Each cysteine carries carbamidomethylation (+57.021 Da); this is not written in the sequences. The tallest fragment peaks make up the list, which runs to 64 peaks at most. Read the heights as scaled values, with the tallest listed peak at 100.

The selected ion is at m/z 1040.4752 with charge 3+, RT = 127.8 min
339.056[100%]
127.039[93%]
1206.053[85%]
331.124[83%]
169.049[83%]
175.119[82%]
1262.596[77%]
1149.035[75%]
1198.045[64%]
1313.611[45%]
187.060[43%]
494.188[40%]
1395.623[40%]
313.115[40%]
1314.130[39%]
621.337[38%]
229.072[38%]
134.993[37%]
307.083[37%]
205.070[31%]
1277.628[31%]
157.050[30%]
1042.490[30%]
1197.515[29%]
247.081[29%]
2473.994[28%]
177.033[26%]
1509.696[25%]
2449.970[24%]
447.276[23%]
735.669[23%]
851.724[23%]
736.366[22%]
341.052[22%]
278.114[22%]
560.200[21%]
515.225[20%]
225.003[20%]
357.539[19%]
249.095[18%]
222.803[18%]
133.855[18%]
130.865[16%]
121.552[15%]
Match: DTNYTLNTDSLDWALYDHLMDFLADR at M+1 [90%]
Theoretical neutral mass: 3117.4026 Da; Share of listed intensity explained: 34%; Protein's organism: Homo sapiens; Order not fixed by the main ion series: D1-N3, T8-L15, Y16-M20, F22-D25
Annotated peaks:
339.056[100%] [?]
127.039[93%] [?]
1206.053[85%] [y20^2+]
331.124[83%] [b3]
169.049[83%] [?]
175.119[82%] [y1]
1262.596[77%] [y21^2+]
1149.035[75%] [y19^2+]
1198.045[64%] [?]
1313.611[45%] [?]
187.060[43%] [?]
494.188[40%] [b4]
1395.623[40%] [y11]
313.115[40%] [b3-18]
1314.130[39%] [?]
621.337[38%] [y5]
229.072[38%] [?]
134.993[37%] [?]
307.083[37%] [?]
205.070[31%] [?]
1277.628[31%] [?]
157.050[30%] [?]
1042.490[30%] [?]
1197.515[29%] [?]
247.081[29%] [?]
2473.994[28%] [?]
177.033[26%] [?]
1509.696[25%] [?]
2449.970[24%] [?]
447.276[23%] [?]
735.669[23%] [?]
851.724[23%] [?]
736.366[22%] [y6]
341.052[22%] [?]
278.114[22%] [?]
560.200[21%] [?]
515.225[20%] [?]
225.003[20%] [?]
357.539[19%] [?]
249.095[18%] [?]
222.803[18%] [?]
133.855[18%] [?]
130.865[16%] [?]
121.552[15%] [?]

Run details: Species of origin: Homo sapiens. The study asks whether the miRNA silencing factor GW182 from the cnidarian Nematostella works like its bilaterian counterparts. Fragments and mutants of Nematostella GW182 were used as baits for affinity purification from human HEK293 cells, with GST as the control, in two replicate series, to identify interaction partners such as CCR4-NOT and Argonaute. Conditions of this sample: strain: HEK293; material: cells; method: affinity purification LC-MS/MS, Q Exactive. The proteins were cleaved with trypsin. Ions fragmented via HCD.